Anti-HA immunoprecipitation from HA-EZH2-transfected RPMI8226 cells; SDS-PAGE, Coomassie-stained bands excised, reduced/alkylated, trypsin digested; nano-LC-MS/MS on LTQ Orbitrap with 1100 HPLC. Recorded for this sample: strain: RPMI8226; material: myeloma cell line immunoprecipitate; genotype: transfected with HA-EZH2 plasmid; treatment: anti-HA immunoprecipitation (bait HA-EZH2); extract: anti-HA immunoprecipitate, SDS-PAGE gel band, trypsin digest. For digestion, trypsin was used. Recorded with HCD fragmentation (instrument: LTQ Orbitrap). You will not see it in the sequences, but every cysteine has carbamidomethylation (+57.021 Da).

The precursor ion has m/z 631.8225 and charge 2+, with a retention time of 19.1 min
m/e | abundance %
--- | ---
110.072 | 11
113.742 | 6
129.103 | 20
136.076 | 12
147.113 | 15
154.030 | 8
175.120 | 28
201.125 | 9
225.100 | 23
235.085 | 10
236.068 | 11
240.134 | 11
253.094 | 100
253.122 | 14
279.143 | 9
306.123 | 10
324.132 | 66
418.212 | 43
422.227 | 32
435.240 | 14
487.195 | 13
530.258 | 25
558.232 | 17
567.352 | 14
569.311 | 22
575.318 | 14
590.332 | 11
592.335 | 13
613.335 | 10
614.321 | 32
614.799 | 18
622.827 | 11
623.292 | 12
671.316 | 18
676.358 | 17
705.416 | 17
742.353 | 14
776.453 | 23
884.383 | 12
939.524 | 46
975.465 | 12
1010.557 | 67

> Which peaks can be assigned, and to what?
[(147.113, "y1 +K"), (422.227, "y4 +SST"), (592.335, "y6 +AV"), (705.416, "y7 +L"), (776.453, "y8 +A"), (939.524, "y9 +Y"), (1010.557, "y10 +A"), (253.094, "b2 +DH"), (324.132, "b3 +A"), (487.195, "b4 +Y"), (558.232, "b5 +A"), (671.316, "b6 +L"), (742.353, "b7 +A"), (129.103, "y1-H2O"), (235.085, "b2-H2O"), (306.123, "b3-H2O"), (225.100, "a2"), (110.072, "immonium H"), (136.076, "immonium Y")]

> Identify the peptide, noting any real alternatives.
DHAYALAVSSTK
Chance of being right: 99%
Other candidates: -